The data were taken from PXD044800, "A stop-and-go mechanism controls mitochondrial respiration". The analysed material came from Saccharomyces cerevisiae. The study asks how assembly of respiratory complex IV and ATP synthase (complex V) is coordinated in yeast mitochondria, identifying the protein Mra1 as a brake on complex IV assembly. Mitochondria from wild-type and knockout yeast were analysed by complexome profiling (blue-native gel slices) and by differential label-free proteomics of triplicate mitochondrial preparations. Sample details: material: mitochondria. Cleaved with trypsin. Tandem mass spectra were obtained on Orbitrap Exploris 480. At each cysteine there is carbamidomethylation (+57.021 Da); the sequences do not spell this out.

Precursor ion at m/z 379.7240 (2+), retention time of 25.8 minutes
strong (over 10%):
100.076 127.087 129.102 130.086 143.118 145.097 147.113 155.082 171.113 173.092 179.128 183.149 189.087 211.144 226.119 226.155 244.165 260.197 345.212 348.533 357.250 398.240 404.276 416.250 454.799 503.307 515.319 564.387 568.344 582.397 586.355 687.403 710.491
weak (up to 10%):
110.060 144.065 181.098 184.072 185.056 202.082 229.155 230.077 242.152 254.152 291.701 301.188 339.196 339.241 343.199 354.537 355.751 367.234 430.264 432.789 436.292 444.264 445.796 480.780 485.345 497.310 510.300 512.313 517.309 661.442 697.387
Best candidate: ATAVATPK - confident
Elemental formula: C33H59N9O11; Theoretical neutral mass: 757.4334 Da; Mass error: +0.1 ppm; Intensity explained: 58%; From protein: Cytochrome b-c1 complex subunit 1, mitochondrial (COR1, P07256); Protein positions: 19-26; Precursor neutral mass: 757.433 Da; Peptide ends: one end was not made by the enzyme
What each peak is:
129.102 → y1-H2O
130.086 → y1-NH3
143.118 → internal AV-CO
145.097 → a2
147.113 → y1
155.082 → b2-H2O
171.113 → internal AV
173.092 → b2
226.119 → b3-H2O
226.155 → y2-H2O
242.152 → internal AVA
244.165 → y2
343.199 → b4
345.212 → y3
398.240 → y4-H2O
416.250 → y4
497.310 → y5-H2O
515.319 → y5
568.344 → y6-H2O
586.355 → y6
687.403 → y7